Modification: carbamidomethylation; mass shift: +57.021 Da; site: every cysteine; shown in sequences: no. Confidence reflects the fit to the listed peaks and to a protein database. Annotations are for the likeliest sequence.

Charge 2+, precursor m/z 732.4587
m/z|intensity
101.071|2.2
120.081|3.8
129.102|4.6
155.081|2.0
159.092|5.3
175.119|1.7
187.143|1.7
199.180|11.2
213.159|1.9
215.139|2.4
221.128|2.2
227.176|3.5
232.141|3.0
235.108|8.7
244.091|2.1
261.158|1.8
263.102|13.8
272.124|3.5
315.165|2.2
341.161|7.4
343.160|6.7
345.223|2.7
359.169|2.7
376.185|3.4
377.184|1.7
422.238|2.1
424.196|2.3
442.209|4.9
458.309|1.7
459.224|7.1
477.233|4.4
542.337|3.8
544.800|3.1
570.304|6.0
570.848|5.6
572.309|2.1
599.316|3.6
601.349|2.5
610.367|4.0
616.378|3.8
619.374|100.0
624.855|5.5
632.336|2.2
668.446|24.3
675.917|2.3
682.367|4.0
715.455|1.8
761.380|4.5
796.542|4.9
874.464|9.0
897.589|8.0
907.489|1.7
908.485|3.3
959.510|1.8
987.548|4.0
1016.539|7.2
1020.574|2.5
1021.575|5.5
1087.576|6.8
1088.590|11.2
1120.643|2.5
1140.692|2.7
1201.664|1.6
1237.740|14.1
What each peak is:
* 175.12 = y1+ +R
* 232.14 = y2+ +G
* 345.22 = y3+ +I
* 458.31 = y4+ +I
* 668.45 = y6+ +PI
* 796.54 = y7+ +K
* 897.59 = y8+ +T
* 542.34 = y9++ +W
* 1140.69 = y10+ +G
* 570.85 = y10++
* 1237.74 = y11+ +P
* 619.37 = y11++
* 675.92 = y12++ +I
* 227.18 = b2+ +LI
* 610.37 = y11-H2O++
* 199.18 = a2+
* 155.08 = int(PG)
* 341.16 = int(PGW)
* 442.21 = int(PGWT)
* 570.30 = int(PGWTK)
* 159.09 = immonium W
Match: LIPGWTKPIIIGR (prob. 99%)
Modified residues: none
Monoisotopic mass: 1462.9024 Da
Explained intensity: 56%
Bond coverage: 11 of 12
Protein: Isocitrate dehydrogenase [NADP] (PSYICH_LOCUS5210, A0A9P0CM69)
Position in protein: 154-166
Precursor neutral mass: 1462.903 Da
Residues whose order the peaks leave open: P8-I9
Likely co-fragmented peptide: DFITILEENKNK (2+, m/z 732.39): y2+ 261.16, b2+ 263.10, b3+ 376.19, b4+ 477.23, y5+ 632.34, y6+ 761.38, y7+ 874.46, y8+ 987.55, y9+ 1088.59

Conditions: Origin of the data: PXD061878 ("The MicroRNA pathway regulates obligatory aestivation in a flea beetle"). The material is from Psylliodes chrysocephalus. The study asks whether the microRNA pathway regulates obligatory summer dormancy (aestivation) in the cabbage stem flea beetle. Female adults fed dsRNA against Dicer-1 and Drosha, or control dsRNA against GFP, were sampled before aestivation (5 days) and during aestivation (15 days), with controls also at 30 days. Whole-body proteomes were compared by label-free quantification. Sample conditions: material: whole body, adult females (pool of 4). Peptides were produced with trypsin as the protease. Peptides were fragmented with HCD and the spectra were recorded on Q Exactive.